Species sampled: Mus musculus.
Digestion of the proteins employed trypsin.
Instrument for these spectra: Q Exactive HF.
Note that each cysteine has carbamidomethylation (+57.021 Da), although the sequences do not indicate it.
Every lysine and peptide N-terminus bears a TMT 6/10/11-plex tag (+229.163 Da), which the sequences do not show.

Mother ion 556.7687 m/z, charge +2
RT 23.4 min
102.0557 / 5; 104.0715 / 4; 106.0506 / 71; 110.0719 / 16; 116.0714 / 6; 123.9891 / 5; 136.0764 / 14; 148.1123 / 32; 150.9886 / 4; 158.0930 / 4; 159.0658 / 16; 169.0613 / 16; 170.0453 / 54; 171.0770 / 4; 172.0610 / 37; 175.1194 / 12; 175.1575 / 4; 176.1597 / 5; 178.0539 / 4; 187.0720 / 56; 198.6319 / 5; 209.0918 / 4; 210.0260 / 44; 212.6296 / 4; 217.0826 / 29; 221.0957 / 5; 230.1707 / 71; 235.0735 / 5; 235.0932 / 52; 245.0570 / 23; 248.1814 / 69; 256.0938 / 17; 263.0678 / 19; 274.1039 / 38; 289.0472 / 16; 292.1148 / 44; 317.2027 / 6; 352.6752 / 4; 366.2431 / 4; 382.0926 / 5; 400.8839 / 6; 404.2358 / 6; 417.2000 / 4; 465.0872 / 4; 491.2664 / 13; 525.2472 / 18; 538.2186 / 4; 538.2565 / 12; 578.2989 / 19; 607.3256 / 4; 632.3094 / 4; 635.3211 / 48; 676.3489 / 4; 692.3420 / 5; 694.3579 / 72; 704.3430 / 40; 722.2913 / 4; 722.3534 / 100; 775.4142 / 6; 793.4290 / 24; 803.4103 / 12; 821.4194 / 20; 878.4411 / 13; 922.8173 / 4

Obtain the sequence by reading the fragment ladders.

Since the precursor at m/z 556.7687 has charge 2+, its neutral mass is 1111.523 Da.

Starting from water plus a proton (19.018), the y series reads from the C-terminus:
y1 106.0506: +87.0328 = S
y2 235.0932: +129.0426 = E
y3 292.1148: +57.0216 = G
From: last y ion; to: whole peptide (MH+); difference: 820.42 = a stretch of undetermined residues

We read the b series from the N-terminus, starting from a proton (1.007):
b1 317.2027: +316.1954 = S with the terminal +229.16
b2 404.2358: +87.0331 = S
b3 491.2664: +87.0306 = S
b4 578.2989: +87.0325 = S
b5 635.3211: +57.0222 = G
b6 722.3534: +87.0323 = S
b7 821.4194: +99.0660 = V
b8 878.4411: +57.0217 = G
What remains between the final b ion and the whole peptide (MH+, less water)? 216.08 = a gap that fits D + T, or E + S (order open)

So the match is SSSSGSVGES, and its mass works out to 1111.520 Da.

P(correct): 99%
Explained peaks: immonium E = 102.0557, y1 = 106.0506, y2-H2O = 217.0826, intact tag = 230.1707, y2 = 235.0932, y3-H2O = 274.1039, y3 = 292.1148, b1 = 317.2027, b2 = 404.2358, b3 = 491.2664, b4 = 578.2989, a5 = 607.3256, b5 = 635.3211, a6 = 694.3579, b6-H2O = 704.3430, b6 = 722.3534, a7 = 793.4290, b7-H2O = 803.4103, b7 = 821.4194, b8 = 878.4411